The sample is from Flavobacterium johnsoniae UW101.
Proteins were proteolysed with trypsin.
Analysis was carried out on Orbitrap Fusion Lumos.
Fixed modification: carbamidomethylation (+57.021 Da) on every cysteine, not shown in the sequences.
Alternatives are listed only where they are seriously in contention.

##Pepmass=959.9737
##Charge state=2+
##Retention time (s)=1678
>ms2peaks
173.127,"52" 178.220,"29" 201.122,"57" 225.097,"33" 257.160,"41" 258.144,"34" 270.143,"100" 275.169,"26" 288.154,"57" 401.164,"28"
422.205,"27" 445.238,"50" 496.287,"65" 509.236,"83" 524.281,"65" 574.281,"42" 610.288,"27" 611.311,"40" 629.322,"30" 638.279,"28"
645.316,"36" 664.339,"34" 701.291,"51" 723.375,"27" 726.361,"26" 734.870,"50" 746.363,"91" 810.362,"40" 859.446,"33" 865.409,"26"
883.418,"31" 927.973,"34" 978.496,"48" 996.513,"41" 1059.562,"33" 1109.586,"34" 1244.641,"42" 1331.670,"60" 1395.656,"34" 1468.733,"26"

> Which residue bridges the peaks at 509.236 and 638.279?
For a gap of 129.043, the match is glutamate (E), with residue mass 129.043.

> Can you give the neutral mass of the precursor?
With 1.00728 as the proton mass, (m/z − 1.00728) × 2 = 1917.933 Da.

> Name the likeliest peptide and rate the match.
SLSVHSANSLITAESM(ox)QK [99%]

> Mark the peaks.
b3-H2O (270.143), y7-CH4SO (746.363), y4 (509.236), b5 (524.281), a5 (496.287), y13-CH4SO (1331.670), b2 (201.122), b3 (288.154), a2 (173.127), y4-CH4SO (445.238), b10-H2O (978.496), y5-CH4SO (574.281), y12-CH4SO (1244.641), y2-H2O (257.160), b10 (996.513), b6 (611.311), y7 (810.362), y6-CH4SO (645.316), y2-NH3 (258.144), b11 (1109.586), b7-H2O (664.339), prec-CH4SO(2+) (927.973), HS internal (225.097), y10-CH4SO (1059.562), y8-CH4SO (859.446), b9 (883.418), y5 (638.279), y3 (422.205), b9-H2O (865.409), y2 (275.169), y14-CH4SO (1468.733)

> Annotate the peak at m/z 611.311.
That's b6 at m/z 611.311, in other words the first 6 residues (SLSVHS), charge 1+.

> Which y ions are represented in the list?
y2, y3, y4, y5 and y7.

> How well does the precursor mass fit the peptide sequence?
Referenced to the computed m/z of 959.9806, the error is -7.2 ppm.